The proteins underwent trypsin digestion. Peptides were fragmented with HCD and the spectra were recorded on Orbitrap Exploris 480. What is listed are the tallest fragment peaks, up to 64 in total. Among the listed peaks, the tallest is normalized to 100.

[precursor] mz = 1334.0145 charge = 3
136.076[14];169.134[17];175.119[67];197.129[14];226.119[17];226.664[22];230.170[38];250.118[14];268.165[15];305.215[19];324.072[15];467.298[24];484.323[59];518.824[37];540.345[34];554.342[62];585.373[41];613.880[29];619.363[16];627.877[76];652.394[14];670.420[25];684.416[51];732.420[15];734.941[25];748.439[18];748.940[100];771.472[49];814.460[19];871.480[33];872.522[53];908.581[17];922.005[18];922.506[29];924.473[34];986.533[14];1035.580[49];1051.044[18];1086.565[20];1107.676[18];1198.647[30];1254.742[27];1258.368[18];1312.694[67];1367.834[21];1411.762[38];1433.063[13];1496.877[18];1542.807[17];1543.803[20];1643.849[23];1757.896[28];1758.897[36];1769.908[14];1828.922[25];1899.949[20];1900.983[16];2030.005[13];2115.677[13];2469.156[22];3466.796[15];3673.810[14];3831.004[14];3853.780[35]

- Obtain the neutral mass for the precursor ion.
  3999.022 Da, i.e. (m/z − 1.00728) × 3.

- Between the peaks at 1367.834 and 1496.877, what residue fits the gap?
  A difference of 129.043 is observed; it matches glutamate (E), residue mass 129.043.

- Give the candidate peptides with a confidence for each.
  1) [TMTpro]-GK[TMTpro]NQAFIEMNTEEAANTMVNYYTSVTPVLR | 0.99

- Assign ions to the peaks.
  {"136.076": "imm. Y", "169.134": "int PV-28", "175.119": "y1", "197.129": "int PV", "305.215": "whole tag", "467.298": "y4-17", "484.323": "y4", "518.824": "b4^2", "554.342": "b5^2", "585.373": "y5", "619.363": "b6-17^2", "627.877": "b6^2", "684.416": "b7^2", "748.940": "b8^2", "771.472": "y7", "814.460": "b9^2", "871.480": "b10^2", "872.522": "y8", "908.581": "b3", "922.005": "b11^2", "922.506": "b11^2 iso1", "986.533": "b12^2", "1035.580": "y9", "1051.044": "b13^2", "1086.565": "b14^2", "1107.676": "b5", "1198.647": "y10", "1254.742": "b6", "1312.694": "y11", "1367.834": "b7", "1411.762": "y12", "1496.877": "b8", "1542.807": "y13", "1543.803": "y13 iso1", "1643.849": "y14", "1757.896": "y15", "1758.897": "y15 iso1", "1828.922": "y16", "1899.949": "y17"}

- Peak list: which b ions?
  b3, b4, b5, b6, b7, b8, b9, b10, b11, b12, b13 and b14.

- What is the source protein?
  Polypyrimidine tract-binding protein 1 (PTBP1, P26599), residues 93 to 122.

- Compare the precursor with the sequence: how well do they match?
  Calc. m/z 1334.0195, error -3.8 ppm.